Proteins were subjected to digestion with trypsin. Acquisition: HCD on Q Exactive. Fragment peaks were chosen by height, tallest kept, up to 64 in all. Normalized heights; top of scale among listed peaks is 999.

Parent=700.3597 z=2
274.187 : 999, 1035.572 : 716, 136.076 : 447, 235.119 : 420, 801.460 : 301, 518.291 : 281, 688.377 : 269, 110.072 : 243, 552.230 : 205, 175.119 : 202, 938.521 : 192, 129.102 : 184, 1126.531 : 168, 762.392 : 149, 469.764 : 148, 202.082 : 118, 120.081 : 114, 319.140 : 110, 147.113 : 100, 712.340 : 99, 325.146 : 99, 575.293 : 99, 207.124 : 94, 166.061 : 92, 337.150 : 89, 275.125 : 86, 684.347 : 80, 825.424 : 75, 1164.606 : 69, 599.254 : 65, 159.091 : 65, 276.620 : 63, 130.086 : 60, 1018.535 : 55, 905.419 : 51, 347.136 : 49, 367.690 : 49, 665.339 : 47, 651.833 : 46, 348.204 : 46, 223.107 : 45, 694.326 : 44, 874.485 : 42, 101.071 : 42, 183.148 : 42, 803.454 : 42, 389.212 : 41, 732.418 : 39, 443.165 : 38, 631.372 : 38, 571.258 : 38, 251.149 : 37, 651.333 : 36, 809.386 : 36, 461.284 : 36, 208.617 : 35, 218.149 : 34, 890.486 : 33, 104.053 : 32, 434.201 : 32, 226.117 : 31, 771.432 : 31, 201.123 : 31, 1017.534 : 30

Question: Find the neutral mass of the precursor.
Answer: Applying (m/z − 1.00728) × 2 yields 1398.705 Da.

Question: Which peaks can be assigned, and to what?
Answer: imm. H at 110.072; imm. Y at 136.076; imm. W at 159.091; y1 at 175.119; b3 at 202.082; int(PH-CO) at 207.124; int(PH) at 235.119; int(HL) at 251.149; y2 at 274.187; b4-H2O at 347.136; int(PHL) at 348.204; y3 at 389.212; int(PHLL) at 461.284; y7^2 at 469.764; y8^2 at 518.291; a6 at 571.258; y4 at 575.293; b6 at 599.254; a7 at 684.347; y5 at 688.377; b7-H2O at 694.326; b7 at 712.340; int(PHLLWD) at 762.392; y6 at 801.460; b8 at 825.424; y7 at 938.521; y8 at 1035.572; b10 at 1126.531

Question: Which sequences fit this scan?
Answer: GGSYPHLLWDVR (near certain)

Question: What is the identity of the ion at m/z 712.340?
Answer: Assignment for m/z 712.340: b7, i.e. the first 7 residues (GGSYPHL), charge 1+.

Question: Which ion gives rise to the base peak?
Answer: Ion y2 is the peak at m/z 274.187: the last 2 residues (VR), charge 1+.

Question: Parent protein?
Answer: DDB1- and CUL4-associated factor 6 (DCAF6, Q58WW2), residues 4 to 15.